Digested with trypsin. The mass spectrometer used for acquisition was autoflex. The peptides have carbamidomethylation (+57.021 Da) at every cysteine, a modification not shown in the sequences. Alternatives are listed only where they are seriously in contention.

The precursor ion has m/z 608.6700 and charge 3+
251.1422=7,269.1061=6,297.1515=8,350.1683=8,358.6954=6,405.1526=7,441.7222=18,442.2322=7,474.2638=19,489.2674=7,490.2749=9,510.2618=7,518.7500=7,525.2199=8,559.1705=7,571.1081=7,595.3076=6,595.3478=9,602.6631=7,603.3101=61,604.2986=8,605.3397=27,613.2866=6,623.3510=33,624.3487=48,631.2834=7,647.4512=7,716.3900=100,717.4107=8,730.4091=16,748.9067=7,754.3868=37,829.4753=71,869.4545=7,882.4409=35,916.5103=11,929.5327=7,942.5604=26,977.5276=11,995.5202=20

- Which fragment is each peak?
  y6	716.3900
y7	829.4753
y5	603.3101
b7	754.3868
b8	882.4409
b6	623.3510
b6-H2O	605.3397
y8	942.5604
b9	995.5202
y4	474.2638
b8 2+	441.7222
b9-H2O	977.5276
a6	595.3478
prec-H2O 3+	602.6631
b9-H2O 2+	489.2674
b5	510.2618
y6 2+	358.6954

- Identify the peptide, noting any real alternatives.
  HLATSLMQLLLEAEVR
Assignment confidence: 99%

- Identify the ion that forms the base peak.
  Assignment for m/z 716.3900: y6, i.e. the last 6 residues (LEAEVR), charge 1+.

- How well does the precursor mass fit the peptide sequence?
  The calculated m/z comes out at 608.6731, for an error of -5.1 ppm.

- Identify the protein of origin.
  Exocyst complex component 6B (EXOC6B, Q9Y2D4), residues 674 to 689.

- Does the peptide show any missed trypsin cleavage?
  Zero missed sites.